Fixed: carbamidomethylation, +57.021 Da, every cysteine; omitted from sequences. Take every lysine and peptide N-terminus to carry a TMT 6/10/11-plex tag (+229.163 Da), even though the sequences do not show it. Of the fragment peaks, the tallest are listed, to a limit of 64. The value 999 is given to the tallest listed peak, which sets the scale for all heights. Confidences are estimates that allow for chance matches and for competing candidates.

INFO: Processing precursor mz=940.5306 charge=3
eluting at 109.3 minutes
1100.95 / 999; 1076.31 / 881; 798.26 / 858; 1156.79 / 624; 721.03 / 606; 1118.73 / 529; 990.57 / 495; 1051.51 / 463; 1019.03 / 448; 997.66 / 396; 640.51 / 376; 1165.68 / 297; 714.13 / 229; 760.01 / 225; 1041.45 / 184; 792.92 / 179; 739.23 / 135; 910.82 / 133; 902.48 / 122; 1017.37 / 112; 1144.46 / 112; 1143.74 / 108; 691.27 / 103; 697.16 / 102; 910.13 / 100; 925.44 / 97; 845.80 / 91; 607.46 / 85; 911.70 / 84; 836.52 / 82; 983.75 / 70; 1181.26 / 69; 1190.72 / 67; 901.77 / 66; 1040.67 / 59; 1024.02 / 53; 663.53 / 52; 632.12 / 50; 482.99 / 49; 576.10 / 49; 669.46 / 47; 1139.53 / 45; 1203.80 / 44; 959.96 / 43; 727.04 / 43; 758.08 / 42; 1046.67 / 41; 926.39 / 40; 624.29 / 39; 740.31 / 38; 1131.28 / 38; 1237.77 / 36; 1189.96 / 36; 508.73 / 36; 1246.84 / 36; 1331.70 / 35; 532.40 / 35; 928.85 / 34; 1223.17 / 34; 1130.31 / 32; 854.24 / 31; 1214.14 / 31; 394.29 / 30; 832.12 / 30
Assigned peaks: {"739.23": "y(4)", "1017.37": "y(6) +YD", "758.08": "y(10)^2+", "1203.80": "y(18)^2+", "624.29": "b(4)", "1190.72": "b(9)", "845.80": "b(13)^2+", "902.48": "b(14)^2+ +L", "983.75": "b(15)^2+ +Y", "1041.45": "b(16)^2+ +D", "836.52": "y(5)-H2O or b(13)-H2O^2+", "740.31": "y(4) isotope"}
Proposed sequence: LAPLIQVILDCSHLYDYTVK - 0.90
Modified residues: only the fixed ones
Elemental formula: C125[13C]8H213N27[15N]2O35S
Error: -0.3 ppm
Share of listed intensity explained: 10%
Bond coverage: 8 of 19
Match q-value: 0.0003
Taxon: Mus musculus

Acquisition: This sample is of Mus musculus origin. The digesting enzyme was trypsin. The fragmentation method was CID. Fragments were measured at unit resolution, so match them within 0.5 m/z.